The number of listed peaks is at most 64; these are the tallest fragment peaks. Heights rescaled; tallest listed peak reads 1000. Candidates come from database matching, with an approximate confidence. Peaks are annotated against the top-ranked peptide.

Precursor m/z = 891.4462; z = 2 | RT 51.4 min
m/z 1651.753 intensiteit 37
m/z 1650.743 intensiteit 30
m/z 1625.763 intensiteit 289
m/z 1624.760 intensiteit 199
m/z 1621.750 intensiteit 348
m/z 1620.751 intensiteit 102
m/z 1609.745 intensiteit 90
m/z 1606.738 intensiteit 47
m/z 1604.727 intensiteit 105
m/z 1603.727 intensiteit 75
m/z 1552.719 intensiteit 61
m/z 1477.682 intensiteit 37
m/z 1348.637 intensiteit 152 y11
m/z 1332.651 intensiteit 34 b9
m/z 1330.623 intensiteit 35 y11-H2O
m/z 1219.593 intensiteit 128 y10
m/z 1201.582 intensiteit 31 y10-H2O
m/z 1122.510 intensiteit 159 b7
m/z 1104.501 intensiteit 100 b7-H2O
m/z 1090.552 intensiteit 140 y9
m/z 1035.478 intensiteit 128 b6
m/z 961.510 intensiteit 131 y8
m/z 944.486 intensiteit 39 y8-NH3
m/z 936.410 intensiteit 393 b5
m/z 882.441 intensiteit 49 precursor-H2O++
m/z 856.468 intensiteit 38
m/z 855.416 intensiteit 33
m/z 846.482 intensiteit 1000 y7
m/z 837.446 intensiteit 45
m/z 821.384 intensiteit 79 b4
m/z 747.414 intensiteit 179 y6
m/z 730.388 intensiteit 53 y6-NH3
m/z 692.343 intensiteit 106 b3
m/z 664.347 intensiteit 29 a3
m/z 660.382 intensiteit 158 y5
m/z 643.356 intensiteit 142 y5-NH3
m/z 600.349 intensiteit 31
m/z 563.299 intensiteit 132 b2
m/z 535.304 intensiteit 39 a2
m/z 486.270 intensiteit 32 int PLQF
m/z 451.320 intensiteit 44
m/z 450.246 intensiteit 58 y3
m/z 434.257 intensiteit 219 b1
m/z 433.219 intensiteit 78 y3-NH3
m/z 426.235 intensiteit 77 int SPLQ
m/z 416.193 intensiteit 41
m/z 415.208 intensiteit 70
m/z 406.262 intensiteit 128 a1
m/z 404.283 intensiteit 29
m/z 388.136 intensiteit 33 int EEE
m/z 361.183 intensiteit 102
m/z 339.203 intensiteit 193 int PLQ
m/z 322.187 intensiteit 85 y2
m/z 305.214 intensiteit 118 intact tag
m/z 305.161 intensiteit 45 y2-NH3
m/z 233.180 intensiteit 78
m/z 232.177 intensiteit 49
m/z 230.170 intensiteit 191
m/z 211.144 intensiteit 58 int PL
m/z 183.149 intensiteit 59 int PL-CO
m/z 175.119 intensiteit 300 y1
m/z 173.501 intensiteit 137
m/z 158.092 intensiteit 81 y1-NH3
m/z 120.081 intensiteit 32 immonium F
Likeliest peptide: (tmtpro)-EEEEDVSPLQFR
Chance of being right: 99%
Chemical formula: C71[13C]7H121N17[15N]2O28 | Mass error: -1.4 ppm | Intensity explained: 69% | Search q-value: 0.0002 | Protein match: Elongator complex protein 1 (Elp1, Q8VHU4) | Location: 492-503 | Organism: Rattus norvegicus | Neutral mass: 1780.878 Da | Order not shown by the fragments: P8-L9

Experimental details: Source organism: Rattus norvegicus. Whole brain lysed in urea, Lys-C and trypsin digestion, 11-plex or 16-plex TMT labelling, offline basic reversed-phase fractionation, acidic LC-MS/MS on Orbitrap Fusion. The sample: material: whole brain. Digestion enzyme: trypsin. Measured on Orbitrap Fusion (HCD).